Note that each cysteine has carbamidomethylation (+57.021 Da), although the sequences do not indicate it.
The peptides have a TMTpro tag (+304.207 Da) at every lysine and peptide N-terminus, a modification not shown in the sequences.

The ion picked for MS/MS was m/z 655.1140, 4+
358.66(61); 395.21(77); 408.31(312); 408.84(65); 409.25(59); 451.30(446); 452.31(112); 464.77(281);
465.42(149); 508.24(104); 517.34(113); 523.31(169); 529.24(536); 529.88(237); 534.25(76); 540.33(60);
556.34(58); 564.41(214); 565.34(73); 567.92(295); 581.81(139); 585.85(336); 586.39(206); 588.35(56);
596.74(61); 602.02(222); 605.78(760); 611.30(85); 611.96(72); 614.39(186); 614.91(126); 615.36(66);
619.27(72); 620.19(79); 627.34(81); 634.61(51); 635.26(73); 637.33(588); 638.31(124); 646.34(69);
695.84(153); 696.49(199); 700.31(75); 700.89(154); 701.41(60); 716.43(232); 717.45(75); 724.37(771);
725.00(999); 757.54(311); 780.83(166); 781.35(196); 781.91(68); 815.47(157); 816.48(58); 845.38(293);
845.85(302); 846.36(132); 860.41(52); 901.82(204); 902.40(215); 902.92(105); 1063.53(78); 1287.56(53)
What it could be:
* IVAQVLELGYPVLEFSQHDR (prob. 0.98)
Modified residues: only the fixed ones; Calculated mass: 2616.4236 Da; Precursor mass error: +1.2 ppm; Share of listed intensity explained: 29%; Bonds covered: 9 of 19; Species: Streptomyces formicae; Precursor neutral mass: 2616.427 Da; Residues the ladder does not order: I1-V2, G9-Y10, P11-E14, F15-R20
What each peak is:
395.21,y6²⁺
614.39,y10²⁺
724.37,y12²⁺
781.35,y13²⁺
845.85,y14²⁺
902.40,y15²⁺
602.02,y15³⁺
517.34,b2
588.35,b3
716.43,b4
815.47,b5
408.31,b5²⁺
585.85,b8²⁺
695.84,y11²⁺ or b10²⁺
717.45,b4 M+1
816.48,b5 M+1

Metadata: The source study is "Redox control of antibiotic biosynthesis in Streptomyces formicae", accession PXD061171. Organism: Streptomyces formicae. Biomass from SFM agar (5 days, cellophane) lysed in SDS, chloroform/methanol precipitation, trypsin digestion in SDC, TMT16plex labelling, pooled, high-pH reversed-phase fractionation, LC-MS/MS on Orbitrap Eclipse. The sample: material: whole-cell biomass; medium: SFM agar; time: 5 days growth. Proteins were subjected to digestion with trypsin. Tandem mass spectra were obtained on Orbitrap Eclipse by means of CID fragmentation. Fragment m/z values are accurate only to about 0.5.